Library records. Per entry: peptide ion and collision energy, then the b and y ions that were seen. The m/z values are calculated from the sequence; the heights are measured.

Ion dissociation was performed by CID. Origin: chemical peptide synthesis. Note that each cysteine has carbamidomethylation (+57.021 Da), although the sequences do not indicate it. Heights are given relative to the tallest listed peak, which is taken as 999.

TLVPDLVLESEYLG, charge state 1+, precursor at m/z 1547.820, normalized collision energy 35
639.371 | 20 b6
738.440 | 40 b7
810.388 | 30 y7
851.524 | 30 b8
980.566 | 130 b9
1067.598 | 50 b10
1196.641 | 150 b11
1234.620 | 200 y11
1333.689 | 60 y12
1359.704 | 589 b12
1472.788 | 999 b13

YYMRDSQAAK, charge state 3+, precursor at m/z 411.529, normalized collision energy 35
289.187 | 20 y3
327.134 | 80 b2
388.206 | 40 y7^2
453.727 | 999 y8^2
535.258 | 450 y9^2
543.737 | 10 b9^2

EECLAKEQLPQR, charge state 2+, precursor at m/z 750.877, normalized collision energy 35
259.092 | 10 b2
303.178 | 10 y2
366.173 | 20 b6^2
400.230 | 709 y3
419.123 | 140 b3
449.759 | 30 y7^2
485.277 | 50 y8^2
513.314 | 300 y4
532.207 | 40 b4
541.819 | 40 y9^2
603.244 | 130 b5
621.835 | 849 y10^2
641.373 | 529 y5
686.356 | 320 y11^2
731.339 | 30 b6
770.416 | 999 y6
860.382 | 150 b7
898.510 | 789 y7
969.548 | 689 y8
988.440 | 110 b8
1082.632 | 200 y9
1101.525 | 250 b9
1242.662 | 40 y10
1326.636 | 40 b11

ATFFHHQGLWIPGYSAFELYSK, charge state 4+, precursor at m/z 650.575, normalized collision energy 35
234.145 | 30 y2
290.473 | 10 b7^3
393.705 | 110 y6^2
397.208 | 130 y3
429.224 | 50 y7^2
435.206 | 10 b7^2
446.896 | 10 b11^3
463.717 | 10 b8^2
467.229 | 10 b4
472.740 | 50 y8^2
479.247 | 10 b12^3
498.254 | 30 b13^3
510.292 | 100 y4
520.259 | 30 b9^2
552.609 | 130 b14^3
554.271 | 50 y9^2
581.619 | 290 b15^3
604.288 | 40 b5
605.298 | 60 b16^3
613.299 | 100 b10^2
631.309 | 999 y11^2
639.335 | 300 y5
654.321 | 20 b17^3
666.004 | 20 y17^3
669.841 | 460 b11^2
687.851 | 20 y12^2
697.336 | 160 b18^3
711.690 | 30 y18^3
718.367 | 30 b12^2
735.030 | 290 b19^3
741.347 | 30 b6
746.878 | 210 b13^2
760.713 | 10 y19^3
780.890 | 280 y13^2
786.403 | 659 y6
789.385 | 220 b20^3
809.736 | 30 y20^3
818.395 | 90 b21^3
828.410 | 320 b14^2
837.432 | 30 y14^2
843.418 | 30 y21^3
857.440 | 110 y7
865.943 | 40 y15^2
869.405 | 50 b7
871.926 | 190 b15^2
907.444 | 310 b16^2
926.427 | 20 b8
944.472 | 120 y8
980.978 | 30 b17^2
1039.511 | 10 b9
1045.500 | 110 b18^2
1102.042 | 60 b19^2
1338.674 | 10 b11

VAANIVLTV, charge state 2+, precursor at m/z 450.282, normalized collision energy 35
171.113 | 310 b2
431.286 | 20 y4
469.277 | 20 b5
729.451 | 999 y7
782.477 | 270 b8

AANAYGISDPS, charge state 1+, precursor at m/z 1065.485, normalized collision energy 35
491.225 | 80 b5
518.246 | 20 y5
548.246 | 30 b6
575.267 | 60 y6
661.330 | 230 b7
738.330 | 70 y7
748.362 | 90 b8
809.368 | 20 y8
863.389 | 999 b9
923.411 | 40 y9
960.442 | 240 b10